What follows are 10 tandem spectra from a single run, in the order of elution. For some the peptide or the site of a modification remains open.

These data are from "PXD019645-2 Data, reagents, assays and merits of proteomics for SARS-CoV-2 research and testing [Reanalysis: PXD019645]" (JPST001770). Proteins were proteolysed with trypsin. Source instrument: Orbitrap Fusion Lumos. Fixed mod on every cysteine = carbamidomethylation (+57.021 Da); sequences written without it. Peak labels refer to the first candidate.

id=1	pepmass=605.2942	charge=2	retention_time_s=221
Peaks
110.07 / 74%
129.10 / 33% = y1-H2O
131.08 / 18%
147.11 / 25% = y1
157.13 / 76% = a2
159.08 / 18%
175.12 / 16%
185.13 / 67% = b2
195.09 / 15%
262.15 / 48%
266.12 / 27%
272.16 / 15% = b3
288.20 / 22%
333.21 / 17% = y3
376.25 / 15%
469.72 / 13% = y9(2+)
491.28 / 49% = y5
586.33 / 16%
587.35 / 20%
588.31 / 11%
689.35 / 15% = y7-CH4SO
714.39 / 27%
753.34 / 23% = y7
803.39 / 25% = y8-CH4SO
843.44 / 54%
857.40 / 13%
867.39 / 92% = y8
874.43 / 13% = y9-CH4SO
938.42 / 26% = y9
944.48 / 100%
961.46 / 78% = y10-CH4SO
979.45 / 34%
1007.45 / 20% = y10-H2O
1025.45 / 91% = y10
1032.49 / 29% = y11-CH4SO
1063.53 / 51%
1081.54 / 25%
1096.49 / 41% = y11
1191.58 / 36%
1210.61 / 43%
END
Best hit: IASANM[Oxidation]DGTSVK (0.99)

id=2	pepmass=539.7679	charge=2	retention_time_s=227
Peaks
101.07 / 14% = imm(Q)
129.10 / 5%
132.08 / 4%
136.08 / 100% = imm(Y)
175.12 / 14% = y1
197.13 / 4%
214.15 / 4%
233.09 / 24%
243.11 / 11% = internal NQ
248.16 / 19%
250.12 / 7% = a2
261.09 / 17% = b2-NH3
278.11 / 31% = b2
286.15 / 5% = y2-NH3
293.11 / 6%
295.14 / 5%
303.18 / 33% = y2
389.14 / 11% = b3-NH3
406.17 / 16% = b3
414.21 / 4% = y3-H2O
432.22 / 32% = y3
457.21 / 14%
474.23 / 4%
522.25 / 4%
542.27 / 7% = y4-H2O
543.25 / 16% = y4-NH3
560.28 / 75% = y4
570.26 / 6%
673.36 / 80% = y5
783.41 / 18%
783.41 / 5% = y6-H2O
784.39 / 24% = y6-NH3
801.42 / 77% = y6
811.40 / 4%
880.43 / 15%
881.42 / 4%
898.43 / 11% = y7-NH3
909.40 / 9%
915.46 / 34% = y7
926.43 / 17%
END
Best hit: YNQLQEQR (0.99)

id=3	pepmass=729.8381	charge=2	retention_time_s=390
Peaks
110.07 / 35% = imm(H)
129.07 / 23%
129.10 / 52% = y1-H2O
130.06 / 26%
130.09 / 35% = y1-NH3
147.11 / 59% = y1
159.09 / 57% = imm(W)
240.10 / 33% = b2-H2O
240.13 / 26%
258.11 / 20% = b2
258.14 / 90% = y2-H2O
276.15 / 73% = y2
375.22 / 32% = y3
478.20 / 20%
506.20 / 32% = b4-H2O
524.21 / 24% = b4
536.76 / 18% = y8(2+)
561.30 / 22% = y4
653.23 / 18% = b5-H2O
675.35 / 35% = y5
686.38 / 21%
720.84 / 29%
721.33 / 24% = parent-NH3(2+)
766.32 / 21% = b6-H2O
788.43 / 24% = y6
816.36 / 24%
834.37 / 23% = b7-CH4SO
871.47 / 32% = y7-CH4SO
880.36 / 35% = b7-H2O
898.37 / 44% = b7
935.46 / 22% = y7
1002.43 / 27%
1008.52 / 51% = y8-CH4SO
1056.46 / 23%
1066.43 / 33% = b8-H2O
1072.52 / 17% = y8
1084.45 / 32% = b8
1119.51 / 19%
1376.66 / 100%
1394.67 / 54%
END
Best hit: EQEHM[Oxidation]INWVEK (0.99)

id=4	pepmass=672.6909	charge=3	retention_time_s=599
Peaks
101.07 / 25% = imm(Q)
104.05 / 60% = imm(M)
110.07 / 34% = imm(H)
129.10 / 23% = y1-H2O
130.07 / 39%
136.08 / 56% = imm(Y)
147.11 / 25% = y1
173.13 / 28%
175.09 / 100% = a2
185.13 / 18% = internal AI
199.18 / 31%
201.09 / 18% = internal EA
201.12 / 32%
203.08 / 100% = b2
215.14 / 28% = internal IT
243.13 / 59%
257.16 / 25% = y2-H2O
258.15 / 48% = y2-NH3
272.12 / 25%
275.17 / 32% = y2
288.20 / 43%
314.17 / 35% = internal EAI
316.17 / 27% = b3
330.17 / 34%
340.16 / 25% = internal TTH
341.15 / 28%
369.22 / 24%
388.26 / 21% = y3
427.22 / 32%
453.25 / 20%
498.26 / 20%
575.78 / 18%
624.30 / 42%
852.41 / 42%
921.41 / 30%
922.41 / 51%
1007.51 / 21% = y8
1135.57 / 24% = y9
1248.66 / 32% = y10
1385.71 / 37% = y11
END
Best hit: MAIITTHLQYQQEAIQK (0.99)

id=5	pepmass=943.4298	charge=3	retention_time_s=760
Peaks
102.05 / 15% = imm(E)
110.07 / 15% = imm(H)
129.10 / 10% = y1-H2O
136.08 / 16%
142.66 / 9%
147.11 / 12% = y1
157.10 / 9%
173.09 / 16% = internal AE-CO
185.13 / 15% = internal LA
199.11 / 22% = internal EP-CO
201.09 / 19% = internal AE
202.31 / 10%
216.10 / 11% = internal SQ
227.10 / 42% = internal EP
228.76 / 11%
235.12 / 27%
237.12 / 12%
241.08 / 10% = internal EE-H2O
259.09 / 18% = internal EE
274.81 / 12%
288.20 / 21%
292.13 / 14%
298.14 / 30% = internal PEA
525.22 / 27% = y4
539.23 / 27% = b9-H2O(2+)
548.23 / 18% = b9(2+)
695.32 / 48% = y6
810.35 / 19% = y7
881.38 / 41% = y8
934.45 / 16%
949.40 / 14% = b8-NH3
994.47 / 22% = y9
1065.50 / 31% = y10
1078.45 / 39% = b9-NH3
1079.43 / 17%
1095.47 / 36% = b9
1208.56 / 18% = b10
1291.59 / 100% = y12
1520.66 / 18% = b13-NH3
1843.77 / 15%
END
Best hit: QLSQHEENELAEEPEALADGLCSMK (0.90)

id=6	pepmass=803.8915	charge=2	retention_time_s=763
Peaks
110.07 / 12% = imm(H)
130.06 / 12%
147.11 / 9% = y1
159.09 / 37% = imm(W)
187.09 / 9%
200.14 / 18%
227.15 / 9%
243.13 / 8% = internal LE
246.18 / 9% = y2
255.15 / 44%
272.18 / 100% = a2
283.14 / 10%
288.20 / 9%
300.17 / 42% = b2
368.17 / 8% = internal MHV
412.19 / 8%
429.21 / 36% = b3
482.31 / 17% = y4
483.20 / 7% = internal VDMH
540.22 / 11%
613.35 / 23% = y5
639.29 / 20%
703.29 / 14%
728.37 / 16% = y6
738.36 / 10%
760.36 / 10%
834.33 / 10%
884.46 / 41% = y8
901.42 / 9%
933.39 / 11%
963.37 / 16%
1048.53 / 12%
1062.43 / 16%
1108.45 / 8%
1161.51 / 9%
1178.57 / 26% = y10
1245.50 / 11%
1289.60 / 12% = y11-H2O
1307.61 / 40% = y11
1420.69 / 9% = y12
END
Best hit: WLEMYGVDMHVVK (0.99)

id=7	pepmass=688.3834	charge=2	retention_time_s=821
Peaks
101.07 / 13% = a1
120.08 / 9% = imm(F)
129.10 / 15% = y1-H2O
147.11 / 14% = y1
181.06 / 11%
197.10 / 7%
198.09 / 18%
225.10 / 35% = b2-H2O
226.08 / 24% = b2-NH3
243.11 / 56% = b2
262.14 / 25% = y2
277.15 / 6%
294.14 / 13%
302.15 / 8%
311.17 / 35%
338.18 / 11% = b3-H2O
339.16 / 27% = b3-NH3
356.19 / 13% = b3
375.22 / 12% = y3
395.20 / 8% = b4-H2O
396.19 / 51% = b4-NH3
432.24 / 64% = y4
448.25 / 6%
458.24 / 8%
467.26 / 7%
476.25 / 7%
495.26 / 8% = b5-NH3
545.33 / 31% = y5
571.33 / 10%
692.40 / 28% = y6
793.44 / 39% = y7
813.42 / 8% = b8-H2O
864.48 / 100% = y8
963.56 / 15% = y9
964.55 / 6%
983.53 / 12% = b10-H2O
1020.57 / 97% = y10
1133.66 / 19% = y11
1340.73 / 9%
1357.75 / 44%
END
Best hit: QNIGVATFIGLDK (0.99)

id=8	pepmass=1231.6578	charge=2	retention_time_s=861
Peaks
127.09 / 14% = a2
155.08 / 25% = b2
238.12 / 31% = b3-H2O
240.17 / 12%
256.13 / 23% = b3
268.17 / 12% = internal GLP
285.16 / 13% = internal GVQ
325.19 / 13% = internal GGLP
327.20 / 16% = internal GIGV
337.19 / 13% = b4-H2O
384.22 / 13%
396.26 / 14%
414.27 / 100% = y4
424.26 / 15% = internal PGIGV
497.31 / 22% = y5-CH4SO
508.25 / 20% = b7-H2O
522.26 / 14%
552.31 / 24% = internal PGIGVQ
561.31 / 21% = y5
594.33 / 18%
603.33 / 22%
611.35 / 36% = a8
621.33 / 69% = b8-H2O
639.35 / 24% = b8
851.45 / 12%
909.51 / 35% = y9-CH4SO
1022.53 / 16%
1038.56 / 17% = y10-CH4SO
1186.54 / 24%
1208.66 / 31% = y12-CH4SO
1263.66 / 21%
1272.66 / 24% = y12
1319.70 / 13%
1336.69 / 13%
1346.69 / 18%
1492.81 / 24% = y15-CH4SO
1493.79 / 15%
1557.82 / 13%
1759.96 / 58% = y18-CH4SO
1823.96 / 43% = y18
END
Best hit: GPTVGGGLPGIGVQGLEGNLQM[Oxidation]PGIK (0.60); or something unlisted (0.40)

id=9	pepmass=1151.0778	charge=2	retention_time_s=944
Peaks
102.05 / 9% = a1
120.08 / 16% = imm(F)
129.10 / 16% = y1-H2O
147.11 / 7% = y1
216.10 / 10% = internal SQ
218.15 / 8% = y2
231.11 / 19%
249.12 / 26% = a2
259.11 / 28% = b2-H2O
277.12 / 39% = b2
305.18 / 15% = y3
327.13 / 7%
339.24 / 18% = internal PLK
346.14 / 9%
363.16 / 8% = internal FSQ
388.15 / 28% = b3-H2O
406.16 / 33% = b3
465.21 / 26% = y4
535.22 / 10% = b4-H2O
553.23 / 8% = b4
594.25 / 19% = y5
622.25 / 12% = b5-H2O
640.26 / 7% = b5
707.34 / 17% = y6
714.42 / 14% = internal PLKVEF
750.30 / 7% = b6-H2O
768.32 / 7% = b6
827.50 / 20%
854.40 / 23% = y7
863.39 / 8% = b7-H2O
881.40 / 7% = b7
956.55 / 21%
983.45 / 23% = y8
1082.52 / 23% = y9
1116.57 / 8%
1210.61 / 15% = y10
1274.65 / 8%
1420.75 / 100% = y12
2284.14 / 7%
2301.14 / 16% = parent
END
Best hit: EFEFSQLPLKVEFLECSAK (0.99)

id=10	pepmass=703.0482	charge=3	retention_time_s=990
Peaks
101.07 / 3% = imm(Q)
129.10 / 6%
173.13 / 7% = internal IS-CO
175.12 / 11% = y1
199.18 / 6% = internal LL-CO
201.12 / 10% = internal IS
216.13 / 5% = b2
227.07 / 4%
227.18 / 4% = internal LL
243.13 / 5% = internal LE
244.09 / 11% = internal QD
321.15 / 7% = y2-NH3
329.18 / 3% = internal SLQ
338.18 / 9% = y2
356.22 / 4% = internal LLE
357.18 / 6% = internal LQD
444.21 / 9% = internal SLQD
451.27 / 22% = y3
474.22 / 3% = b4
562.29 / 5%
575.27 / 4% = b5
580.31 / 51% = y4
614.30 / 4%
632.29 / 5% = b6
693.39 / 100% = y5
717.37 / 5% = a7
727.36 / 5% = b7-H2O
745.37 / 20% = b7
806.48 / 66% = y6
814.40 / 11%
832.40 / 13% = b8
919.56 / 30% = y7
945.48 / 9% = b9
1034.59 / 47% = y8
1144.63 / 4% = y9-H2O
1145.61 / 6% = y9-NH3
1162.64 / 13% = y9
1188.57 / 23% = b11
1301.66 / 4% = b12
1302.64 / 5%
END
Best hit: SKEETGISLQDLLLEIYR (0.99)